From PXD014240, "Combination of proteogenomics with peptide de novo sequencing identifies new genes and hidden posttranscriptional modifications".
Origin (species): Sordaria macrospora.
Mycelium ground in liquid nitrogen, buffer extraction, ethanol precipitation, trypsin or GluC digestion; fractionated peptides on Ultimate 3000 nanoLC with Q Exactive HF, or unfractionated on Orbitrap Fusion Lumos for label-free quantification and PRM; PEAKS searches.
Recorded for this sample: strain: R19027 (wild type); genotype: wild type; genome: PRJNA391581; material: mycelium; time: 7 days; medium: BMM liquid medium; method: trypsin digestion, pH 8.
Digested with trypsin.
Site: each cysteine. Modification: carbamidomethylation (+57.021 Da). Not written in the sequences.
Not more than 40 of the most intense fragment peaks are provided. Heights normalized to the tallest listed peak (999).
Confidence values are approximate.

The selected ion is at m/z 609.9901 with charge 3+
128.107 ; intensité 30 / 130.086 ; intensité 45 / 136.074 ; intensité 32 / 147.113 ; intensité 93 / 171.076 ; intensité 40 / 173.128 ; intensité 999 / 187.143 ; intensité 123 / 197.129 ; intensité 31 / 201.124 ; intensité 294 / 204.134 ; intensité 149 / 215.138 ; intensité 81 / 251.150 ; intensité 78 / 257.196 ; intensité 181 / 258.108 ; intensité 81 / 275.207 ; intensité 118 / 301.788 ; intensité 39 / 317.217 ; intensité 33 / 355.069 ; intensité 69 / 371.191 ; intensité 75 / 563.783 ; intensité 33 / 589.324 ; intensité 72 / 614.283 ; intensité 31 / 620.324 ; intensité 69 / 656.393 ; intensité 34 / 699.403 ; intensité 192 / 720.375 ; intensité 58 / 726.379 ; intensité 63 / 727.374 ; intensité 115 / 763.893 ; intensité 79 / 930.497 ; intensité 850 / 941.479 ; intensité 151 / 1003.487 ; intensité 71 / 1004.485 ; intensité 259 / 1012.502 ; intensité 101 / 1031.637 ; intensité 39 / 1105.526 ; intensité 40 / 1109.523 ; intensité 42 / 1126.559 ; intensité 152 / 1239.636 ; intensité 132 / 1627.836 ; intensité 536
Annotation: [(147.113, "y1"), (275.207, "y2"), (726.379, "y6"), (941.479, "y8"), (1012.502, "y9"), (1126.559, "y10"), (563.783, "y10^2+"), (720.375, "y13^2+"), (763.893, "y14^2+"), (1627.836, "y15"), (201.124, "b2"), (589.324, "b6"), (1239.636, "b12"), (620.324, "b12^2+"), (130.086, "y1-NH3"), (257.196, "y2-H2O"), (1109.523, "y10-NH3"), (371.191, "b4-H2O"), (173.128, "a2")]
Peptide matches:
- TVTSSILNASQHAQDKK | 99%
Modified residues: none
Theoretical neutral mass: 1826.9486 Da
Error: -0.1 ppm
Backbone bonds with an ion: 11 of 16
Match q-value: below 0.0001
Protein match: Uncharacterized protein (SMACR_06327, A0A8S9A173)
Position in protein: 5-21
Organism: Sordaria macrospora
Observed mass: 1826.948 Da
Cleavage: one end was not made by the enzyme